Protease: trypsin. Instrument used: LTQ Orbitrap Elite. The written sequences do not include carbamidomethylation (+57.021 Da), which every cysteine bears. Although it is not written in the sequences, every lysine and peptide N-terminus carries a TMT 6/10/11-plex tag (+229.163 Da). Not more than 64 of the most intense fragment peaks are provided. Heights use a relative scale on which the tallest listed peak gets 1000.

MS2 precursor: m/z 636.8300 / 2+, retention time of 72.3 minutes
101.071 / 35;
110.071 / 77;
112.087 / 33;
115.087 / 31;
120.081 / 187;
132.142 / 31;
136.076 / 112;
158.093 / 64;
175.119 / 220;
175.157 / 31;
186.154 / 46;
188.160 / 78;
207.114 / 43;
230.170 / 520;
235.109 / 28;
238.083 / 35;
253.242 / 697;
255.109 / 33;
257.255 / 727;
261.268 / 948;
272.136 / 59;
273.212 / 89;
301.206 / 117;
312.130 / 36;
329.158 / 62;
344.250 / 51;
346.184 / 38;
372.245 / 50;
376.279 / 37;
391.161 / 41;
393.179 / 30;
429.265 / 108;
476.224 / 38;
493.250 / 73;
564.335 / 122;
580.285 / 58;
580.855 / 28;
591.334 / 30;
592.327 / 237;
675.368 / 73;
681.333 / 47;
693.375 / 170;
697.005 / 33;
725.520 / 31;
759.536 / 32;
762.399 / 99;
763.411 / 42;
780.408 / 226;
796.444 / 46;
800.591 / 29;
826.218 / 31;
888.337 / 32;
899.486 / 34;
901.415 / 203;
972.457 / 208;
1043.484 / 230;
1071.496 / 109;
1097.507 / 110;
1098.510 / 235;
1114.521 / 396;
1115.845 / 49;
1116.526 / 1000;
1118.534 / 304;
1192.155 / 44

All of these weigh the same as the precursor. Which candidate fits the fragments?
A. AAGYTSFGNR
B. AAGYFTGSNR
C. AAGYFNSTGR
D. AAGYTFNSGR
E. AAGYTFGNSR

Answer A: AAGYTSFGNR. Series b and y, matched ions: 13 for A, 8 for B, 8 for C, 10 for D and 10 for E.

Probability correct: 99%
Peak identities: imm. R-NH3 at 112.087, imm. F at 120.081, imm. Y at 136.076, y1-NH3 at 158.093, y1 at 175.119, tag ion at 230.170, y2-NH3 at 272.136, a1 at 273.212, b1 at 301.206, y3-NH3 at 329.158, a2 at 344.250, y3 at 346.184, b2 at 372.245, AGYT internal at 393.179, b3 at 429.265, y4-NH3 at 476.224, y4 at 493.250, a4 at 564.335, y5 at 580.285, b4 at 592.327, b5-H2O at 675.368, y6 at 681.333, b5 at 693.375, b6-H2O at 762.399, b6 at 780.408, y8 at 901.415, y9 at 972.457